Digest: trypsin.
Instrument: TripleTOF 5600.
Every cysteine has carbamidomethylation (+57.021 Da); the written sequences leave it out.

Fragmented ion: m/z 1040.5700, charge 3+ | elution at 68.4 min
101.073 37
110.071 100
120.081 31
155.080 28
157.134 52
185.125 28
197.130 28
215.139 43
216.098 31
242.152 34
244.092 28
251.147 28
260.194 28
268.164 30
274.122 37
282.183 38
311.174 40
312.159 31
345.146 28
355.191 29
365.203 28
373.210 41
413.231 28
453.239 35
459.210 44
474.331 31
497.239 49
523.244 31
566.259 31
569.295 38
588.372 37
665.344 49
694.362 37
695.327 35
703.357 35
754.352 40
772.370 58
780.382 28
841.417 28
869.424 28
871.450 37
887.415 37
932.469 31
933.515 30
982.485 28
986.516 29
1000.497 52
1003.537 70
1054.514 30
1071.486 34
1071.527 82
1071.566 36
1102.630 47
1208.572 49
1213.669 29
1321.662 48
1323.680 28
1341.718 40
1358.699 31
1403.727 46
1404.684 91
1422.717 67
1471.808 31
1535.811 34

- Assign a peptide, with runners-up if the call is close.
  ALQSDKEVEAHLTLLLQQVASQENTLLK (0.99)

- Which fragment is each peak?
  - 110.07: Imm-H
- 157.13: a2+
- 185.13: b2+
- 215.14: int. LT
- 216.10: int. QS
- 244.09: int. EN
- 251.15: int. HL
- 260.19: y2+
- 474.33: y4+
- 497.24: b5-H2O+
- 588.37: y5+
- 703.36: b13-NH3++
- 772.37: b7+
- 871.45: b8+
- 982.49: b9-H2O+
- 986.52: y9-NH3+
- 1000.50: b9+
- 1003.54: y9+
- 1054.51: b10-NH3+
- 1071.53: b10+
- 1102.63: y10+
- 1208.57: b11+
- 1321.66: b12+
- 1323.68: b24++
- 1341.72: y12-NH3+
- 1422.72: b13+
- 1471.81: y13+
- 1535.81: b14+

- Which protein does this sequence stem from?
  Structural maintenance of chromosomes protein 1B (Smc1b, Q920F6), residues 987 to 1014.